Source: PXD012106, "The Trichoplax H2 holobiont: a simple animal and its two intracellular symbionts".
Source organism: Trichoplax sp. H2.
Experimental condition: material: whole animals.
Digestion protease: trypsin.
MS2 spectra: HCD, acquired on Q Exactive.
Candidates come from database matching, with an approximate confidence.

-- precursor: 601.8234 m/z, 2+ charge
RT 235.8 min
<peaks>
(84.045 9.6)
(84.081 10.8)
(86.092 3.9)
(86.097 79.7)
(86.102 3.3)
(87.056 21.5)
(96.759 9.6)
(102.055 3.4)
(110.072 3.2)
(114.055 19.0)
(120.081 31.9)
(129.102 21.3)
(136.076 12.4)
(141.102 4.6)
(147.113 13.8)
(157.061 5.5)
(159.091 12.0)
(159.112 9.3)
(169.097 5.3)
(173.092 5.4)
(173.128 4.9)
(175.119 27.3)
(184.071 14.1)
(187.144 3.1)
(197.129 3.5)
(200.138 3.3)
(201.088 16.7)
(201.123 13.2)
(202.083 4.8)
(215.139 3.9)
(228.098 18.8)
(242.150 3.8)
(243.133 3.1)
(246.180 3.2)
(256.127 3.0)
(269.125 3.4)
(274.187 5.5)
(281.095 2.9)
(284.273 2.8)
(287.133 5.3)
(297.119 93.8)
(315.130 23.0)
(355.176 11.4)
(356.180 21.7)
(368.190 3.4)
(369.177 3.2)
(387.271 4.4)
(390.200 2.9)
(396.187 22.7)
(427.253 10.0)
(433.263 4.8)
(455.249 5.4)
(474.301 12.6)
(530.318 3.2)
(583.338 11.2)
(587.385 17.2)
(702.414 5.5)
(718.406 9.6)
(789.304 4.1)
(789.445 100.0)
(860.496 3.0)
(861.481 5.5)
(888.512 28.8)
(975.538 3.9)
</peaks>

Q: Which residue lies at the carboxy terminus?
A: Arginine [R].

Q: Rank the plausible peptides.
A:
- [+42.0106]-ANSVSDLSIVR, confident

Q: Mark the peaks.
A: {"175.119": "y1 +R", "274.187": "y2 +V", "387.271": "y3 +I", "474.301": "y4 +S", "587.385": "y5 +L", "702.414": "y6 +D", "789.445": "y7 +S", "888.512": "y8 +V", "975.538": "y9 +S", "114.055": "b1 +[+42.0106]-A", "228.098": "b2 +N", "315.130": "b3 +S", "297.119": "b3-H2O", "396.187": "b4-H2O", "287.133": "a3", "173.128": "int(LS-CO)", "184.071": "int(NS-H2O)", "201.123": "int(LS)", "202.083": "int(NS)", "86.097": "immonium L/I", "87.056": "immonium N"}